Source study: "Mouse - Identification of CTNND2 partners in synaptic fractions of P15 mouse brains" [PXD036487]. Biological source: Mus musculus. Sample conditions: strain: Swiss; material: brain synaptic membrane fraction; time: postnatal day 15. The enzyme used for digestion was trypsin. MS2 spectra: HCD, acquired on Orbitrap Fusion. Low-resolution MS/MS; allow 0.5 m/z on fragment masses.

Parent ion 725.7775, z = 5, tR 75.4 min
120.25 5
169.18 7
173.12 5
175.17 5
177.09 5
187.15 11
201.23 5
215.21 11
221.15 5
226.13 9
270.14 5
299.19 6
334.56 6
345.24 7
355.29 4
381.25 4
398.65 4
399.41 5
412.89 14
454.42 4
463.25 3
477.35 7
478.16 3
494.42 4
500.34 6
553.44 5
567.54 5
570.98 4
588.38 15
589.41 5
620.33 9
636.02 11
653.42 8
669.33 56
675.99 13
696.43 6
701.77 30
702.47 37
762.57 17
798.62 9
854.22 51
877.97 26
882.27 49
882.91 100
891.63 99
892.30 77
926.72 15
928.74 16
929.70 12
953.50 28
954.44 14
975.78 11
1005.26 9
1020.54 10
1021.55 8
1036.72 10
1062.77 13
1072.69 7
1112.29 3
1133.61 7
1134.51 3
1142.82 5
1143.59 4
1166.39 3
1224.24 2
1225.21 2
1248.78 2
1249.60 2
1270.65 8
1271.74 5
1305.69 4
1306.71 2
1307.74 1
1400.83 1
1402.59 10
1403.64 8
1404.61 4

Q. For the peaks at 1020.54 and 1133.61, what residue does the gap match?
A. The distance between the peaks is 113.07, which fits the residue mass of leucine or isoleucine (L/I), 113.08.

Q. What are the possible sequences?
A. {"VDERPVGAEPQYPVRPVVPHPGDIGDFINEGLR": 0.99}

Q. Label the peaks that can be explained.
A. 175.17 = y1, 345.24 = y3, 588.38 = y5, 1020.54 = y9, 1133.61 = y10, 567.54 = y10++, 1248.78 = y11, 1305.69 = y12, 653.42 = y12++, 1402.59 = y13, 701.77 = y13++, 1142.82 = y21++, 762.57 = y21+++, 1224.24 = y22++, 891.63 = y24+++, 215.21 = b2, 500.34 = b4, 299.19 = b5++, 696.43 = b6, 412.89 = b8++, 953.50 = b9, 477.35 = b9++, 1112.29 = b20++, 926.72 = b26+++, 975.78 = b27+++, 187.15 = a2, 120.25 = Imm-F, 589.41 = y5 iso1, 954.44 = b9 iso1, 1021.55 = y9 iso1, 1134.51 = y10 iso1, 1249.60 = y11 iso1, 1306.71 = y12 iso1, 1403.64 = y13 iso1

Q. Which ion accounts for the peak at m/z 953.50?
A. The signal at m/z 953.50 corresponds to b9, namely the first 9 residues (VDERPVGAE), charge 1+.

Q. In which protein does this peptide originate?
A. Cadherin-4 (Cdh4, P39038), residues 816 to 848.

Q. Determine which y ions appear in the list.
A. y1, y3, y5, y9, y10, y11, y12, y13, y21, y22 and y24.

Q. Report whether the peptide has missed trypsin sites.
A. None present.